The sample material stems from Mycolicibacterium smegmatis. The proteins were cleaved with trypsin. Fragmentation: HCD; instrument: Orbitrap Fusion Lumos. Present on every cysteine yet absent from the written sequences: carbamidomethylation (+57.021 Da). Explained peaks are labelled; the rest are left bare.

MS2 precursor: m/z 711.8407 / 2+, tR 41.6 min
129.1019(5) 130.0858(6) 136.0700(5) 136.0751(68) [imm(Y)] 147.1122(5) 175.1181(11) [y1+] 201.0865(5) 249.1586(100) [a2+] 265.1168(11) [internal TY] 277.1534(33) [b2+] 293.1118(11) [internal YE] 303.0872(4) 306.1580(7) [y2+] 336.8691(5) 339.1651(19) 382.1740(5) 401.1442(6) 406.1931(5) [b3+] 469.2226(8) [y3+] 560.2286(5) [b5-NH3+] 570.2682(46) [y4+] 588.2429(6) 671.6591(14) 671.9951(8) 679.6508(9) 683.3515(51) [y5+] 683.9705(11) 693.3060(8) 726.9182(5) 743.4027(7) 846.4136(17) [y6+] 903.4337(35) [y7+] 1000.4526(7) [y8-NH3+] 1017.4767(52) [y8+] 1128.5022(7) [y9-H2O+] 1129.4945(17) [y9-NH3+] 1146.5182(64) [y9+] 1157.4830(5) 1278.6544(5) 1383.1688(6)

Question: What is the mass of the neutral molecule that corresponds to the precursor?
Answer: 1421.667 Da, from (m/z − 1.00728) × 2.

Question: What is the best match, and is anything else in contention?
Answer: LYENGYITYMR (0.99)

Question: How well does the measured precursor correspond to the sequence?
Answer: The m/z should be 711.8397 in theory, so the error is +1.3 ppm.

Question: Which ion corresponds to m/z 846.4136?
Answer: m/z 846.4136 is y6+: the last 6 residues (YITYMR), charge 1+.

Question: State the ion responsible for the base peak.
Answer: The peak at m/z 249.1586 comes from a2+, that is, the first 2 residues (LY), charge 1+, minus CO.